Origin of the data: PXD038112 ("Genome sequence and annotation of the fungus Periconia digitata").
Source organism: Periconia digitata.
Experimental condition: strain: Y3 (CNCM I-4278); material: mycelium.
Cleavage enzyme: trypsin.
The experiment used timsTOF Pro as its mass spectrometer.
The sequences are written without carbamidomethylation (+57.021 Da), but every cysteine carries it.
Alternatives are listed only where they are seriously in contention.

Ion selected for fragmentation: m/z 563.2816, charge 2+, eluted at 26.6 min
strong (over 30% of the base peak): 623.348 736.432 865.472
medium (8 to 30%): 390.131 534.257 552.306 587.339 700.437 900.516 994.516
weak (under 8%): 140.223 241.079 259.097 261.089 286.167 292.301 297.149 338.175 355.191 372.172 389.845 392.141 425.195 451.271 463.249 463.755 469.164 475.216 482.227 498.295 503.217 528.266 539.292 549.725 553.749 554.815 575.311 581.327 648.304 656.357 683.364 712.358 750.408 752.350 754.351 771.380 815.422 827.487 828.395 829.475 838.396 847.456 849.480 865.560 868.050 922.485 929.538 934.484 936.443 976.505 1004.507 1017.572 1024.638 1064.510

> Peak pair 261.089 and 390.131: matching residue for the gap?
The residue mass of glutamate (E) is 129.043, which matches the gap of 129.042.

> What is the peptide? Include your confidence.
MEELATLYR
Probability: 99%
Other possibilities: none

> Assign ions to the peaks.
b2+ = 261.089, internal EEL = 372.172, b3+ = 390.131, a4+ = 475.216, b4+ = 503.217, y4+ = 552.306, y5+ = 623.348, y6+ = 736.432, y7-H2O+ = 847.456, y7+ = 865.472, y8-H2O+ = 976.505, y8+ = 994.516

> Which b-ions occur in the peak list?
b2, b3 and b4.

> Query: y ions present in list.
y4, y5, y6, y7 and y8.